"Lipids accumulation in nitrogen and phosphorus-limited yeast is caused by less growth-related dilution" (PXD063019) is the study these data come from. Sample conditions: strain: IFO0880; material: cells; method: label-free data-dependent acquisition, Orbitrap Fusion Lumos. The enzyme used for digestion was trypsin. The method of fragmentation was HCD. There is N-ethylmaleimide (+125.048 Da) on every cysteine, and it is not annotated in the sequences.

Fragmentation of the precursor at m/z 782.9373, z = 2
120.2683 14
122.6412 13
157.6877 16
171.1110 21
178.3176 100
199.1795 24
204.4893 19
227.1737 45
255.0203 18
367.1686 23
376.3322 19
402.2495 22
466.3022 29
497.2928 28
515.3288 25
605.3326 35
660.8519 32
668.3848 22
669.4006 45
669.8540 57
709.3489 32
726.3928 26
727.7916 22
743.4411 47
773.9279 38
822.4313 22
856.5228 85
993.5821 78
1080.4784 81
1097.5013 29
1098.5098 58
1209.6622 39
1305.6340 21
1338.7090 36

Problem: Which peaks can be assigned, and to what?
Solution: 402.2495 = y3 +NLR, 515.3288 = y4 +L, 743.4411 = y6 +EV, 856.5228 = y7 +L, 993.5821 = y8 +H, 497.2928 = y8++, 1209.6622 = y10 +SE, 605.3326 = y10++, 1338.7090 = y11 +E, 669.8540 = y11++, 726.3928 = y12++ +L, 227.1737 = b2 +LL, 709.3489 = b6, 822.4313 = b7 +L, 660.8519 = y11-H2O++, 199.1795 = a2, 773.9279 = precursor-H2O++

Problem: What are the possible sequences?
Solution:
1) LLESEHLEVLNLR (confident)